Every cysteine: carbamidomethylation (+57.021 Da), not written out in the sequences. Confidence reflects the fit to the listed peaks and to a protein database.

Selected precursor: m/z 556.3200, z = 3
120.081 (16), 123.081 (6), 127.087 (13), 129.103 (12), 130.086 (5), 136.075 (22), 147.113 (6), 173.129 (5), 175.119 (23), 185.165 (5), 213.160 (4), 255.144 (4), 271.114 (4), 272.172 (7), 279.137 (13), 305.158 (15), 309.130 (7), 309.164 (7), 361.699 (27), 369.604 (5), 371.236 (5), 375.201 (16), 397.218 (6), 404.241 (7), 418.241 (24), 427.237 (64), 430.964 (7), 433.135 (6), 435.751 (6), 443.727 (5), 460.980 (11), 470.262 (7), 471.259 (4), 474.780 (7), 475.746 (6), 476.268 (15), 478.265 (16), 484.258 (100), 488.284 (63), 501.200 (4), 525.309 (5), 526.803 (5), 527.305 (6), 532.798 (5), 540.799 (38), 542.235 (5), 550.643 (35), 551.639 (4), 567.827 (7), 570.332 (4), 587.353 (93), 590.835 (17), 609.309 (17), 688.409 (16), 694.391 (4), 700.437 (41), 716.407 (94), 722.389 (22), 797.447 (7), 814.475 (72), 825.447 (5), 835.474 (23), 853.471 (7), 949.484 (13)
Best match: RAFLVEHNLVLAER (confidence 0.99)
Calculated mass: 1665.9315 Da | Protein's organism: Homo sapiens | Measured neutral mass: 1665.938 Da | Residues the ladder does not order: R1-E6, A12-E13
Assigned peaks:
y1 175.12
y3 375.20
y4 488.28
y5 587.35
y6 700.44
y7 814.48
y8^2 476.27
b6 716.41
b7 853.47
b7^2 427.24
b8^2 484.26
b9^2 540.80
y4-17 471.26
y7-17 797.45
b5-17 570.33
b8-18 949.48
b8-17^2 475.75
a6 688.41
p-17^3 550.64
internal LV-28 185.17
internal LV 213.16
immonium F 120.08

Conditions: Sample: Homo sapiens. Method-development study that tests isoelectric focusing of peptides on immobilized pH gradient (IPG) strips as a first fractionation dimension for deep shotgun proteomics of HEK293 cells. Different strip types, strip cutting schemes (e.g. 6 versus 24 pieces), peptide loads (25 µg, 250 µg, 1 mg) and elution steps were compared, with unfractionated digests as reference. Sample conditions: run type: fraction series; strain: HEK293; material: cells; fraction: 14. The protease here was trypsin. Fragmentation mode: HCD.